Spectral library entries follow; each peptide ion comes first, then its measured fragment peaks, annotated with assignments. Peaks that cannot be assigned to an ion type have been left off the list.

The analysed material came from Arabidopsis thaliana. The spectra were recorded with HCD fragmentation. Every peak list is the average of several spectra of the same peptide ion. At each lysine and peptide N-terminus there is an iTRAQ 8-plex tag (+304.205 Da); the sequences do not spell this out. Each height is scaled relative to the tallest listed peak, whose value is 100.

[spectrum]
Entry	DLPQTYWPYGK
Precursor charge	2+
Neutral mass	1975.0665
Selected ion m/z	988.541
136.076|3(immonium Y)  159.091|5(immonium W)  226.119|9(PQ internal)
305.208|3(tag ion)  309.155|7(PQT-18 internal)  327.166|8(PQT internal)
420.236|100(b1)  451.311|9(y1)  490.230|3(PQTY internal)
505.326|12(a2)  508.337|9(y2)  533.320|29(b2)
630.364|4(b3)  671.403|3(y3)  758.434|7(b4)
768.452|17(y4)  841.464|6(b5-18)  859.486|4(b5)
954.539|3(y5)  994.550|3(a6)  1004.518|2(b6-18)
1022.539|3(b6)
Conf.: secure, 99%